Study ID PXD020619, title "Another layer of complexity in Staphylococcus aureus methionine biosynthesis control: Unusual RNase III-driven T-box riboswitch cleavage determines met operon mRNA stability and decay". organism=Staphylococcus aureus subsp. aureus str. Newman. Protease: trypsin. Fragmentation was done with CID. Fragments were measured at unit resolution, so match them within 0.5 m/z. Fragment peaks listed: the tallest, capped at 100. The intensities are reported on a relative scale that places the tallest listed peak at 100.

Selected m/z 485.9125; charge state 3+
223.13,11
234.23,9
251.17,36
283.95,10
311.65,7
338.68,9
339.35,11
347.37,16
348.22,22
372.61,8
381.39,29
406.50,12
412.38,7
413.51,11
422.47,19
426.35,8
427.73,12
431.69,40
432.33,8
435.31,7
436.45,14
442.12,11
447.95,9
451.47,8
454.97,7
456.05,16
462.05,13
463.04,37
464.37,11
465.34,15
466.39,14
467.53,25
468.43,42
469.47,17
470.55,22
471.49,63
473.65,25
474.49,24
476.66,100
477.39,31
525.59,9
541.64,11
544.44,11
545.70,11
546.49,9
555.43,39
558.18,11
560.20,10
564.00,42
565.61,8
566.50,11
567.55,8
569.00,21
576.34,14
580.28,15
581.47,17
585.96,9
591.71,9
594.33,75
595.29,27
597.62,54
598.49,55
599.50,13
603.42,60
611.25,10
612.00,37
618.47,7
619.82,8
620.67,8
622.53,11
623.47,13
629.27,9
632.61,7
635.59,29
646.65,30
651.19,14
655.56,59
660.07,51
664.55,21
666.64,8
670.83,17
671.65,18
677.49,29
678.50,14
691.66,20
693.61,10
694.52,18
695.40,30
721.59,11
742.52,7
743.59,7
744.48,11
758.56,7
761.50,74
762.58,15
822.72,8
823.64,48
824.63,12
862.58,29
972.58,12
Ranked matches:
1. HLDDITYNHLSK: 99%
Modified residues: none
Elemental formula: C64H98N18O21
Share of listed intensity explained: 36%
From protein: Uncharacterized protein (NWMN_1381, A0A0H3KGK7)
Protein positions: 57-68
Taxon: Staphylococcus aureus
Peak identities:
- 594.33: b5
- 761.50: y6
- 603.42: y10^2
- 655.56: b11^2
- 598.49: y5
- 660.07: y11^2
- 431.69: y7^2
- 555.43: b9^2
- 612.00: b10^2
- 251.17: b2
- 695.40: b6
- 862.58: y7
- 381.39: y6^2
- 595.29: b5 isotope
- 348.22: b6^2 or b3-H2O
- 347.37: y3
- 762.58: y6 isotope
- 576.34: b5-H2O
- 599.50: y5 isotope
- 972.58: b8
- 234.23: y2